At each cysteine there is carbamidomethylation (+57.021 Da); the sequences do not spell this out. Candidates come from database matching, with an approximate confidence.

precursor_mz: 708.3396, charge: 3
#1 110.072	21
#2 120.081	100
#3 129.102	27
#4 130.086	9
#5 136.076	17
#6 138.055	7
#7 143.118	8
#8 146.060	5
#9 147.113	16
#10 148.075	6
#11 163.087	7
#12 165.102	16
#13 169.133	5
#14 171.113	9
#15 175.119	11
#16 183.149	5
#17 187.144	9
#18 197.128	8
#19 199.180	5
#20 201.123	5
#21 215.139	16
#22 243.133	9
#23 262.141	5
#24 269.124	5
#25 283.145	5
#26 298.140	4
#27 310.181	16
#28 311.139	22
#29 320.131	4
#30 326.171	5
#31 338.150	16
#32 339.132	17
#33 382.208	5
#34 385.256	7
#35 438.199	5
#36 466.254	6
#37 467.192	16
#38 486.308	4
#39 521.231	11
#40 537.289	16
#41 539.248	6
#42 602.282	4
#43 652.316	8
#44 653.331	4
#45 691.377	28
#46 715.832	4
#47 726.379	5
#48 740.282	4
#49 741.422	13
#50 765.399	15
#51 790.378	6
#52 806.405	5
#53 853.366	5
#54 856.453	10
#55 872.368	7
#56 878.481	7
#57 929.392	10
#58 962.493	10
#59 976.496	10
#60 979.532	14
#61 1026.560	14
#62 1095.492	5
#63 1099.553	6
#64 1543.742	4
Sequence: FW[+3.9949]EIISDEHGVDPNGIYK (90%)
Modified residues: oxidation to kynurenine on W2
Molecular formula: C97H139N23O31
Intensity explained: 42%
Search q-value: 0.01
Precursor neutral mass: 2121.997 Da
Assigned peaks: 110.072 imm H; 120.081 imm F; 129.102 y1-H2O; 130.086 y1-NH3; 136.076 imm Y; 147.113 y1; 269.124 PNG internal; 338.150 b2; 382.208 PNGI internal; 467.192 b3; 691.377 y6; 715.832 y13++; 806.405 y7; 962.493 y9; 1099.553 y10; 1543.742 y14

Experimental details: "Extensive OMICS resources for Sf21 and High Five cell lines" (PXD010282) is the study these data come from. The study covers Spodoptera frugiperda and Trichoplusia ni. Recorded for this sample: strain: Sf21; material: cells; extract: tryptic peptides, high pH reversed-phase prefractionated; method: MaxQuant Andromeda peak list, HCD FTMS. The digestion used trypsin. Note that fragments of known charge are reported as if singly charged.